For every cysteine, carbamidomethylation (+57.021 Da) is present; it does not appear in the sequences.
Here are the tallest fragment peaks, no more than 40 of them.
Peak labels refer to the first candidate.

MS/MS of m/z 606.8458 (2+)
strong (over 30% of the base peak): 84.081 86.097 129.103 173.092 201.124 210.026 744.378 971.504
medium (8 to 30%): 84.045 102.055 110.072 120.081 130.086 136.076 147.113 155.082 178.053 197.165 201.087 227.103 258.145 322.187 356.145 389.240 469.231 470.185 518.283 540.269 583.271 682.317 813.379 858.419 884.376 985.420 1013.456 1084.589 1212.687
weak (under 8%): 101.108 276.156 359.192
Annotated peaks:
147.113: y1+ +K
276.156: y2+ +E
389.240: y3+ +I
518.283: y4+ +E
744.378: y6+ +PE
858.419: y7+ +N
971.504: y8+ +L
1084.589: y9+ +I
129.103: y1-H2O+
130.086: y1-NH3+
258.145: y2-H2O+
101.108: a1+
1212.687: precursor+
356.145: internal-PEE
469.231: internal-PEEI
470.185: internal-NPEE
84.045: immonium E-H2O
84.081: immonium K-NH3
86.097: immonium L/I
102.055: immonium E
Candidates:
1) KILNPEEIEK	99%
Precursor error: +0.7 ppm
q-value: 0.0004
Protein match: Proteasome subunit alpha type-7 (PSMA7, O14818)
Position in protein: 218-227

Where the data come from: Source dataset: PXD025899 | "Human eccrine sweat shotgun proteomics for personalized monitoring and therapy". The sample under study is from Homo sapiens. The sample: material: eccrine sweat; clinical group: healthy. The proteins were cleaved with trypsin. Data acquired on Q Exactive Plus. Processing: isotope clusters collapsed and converted to charge 1; other peaks left as measured.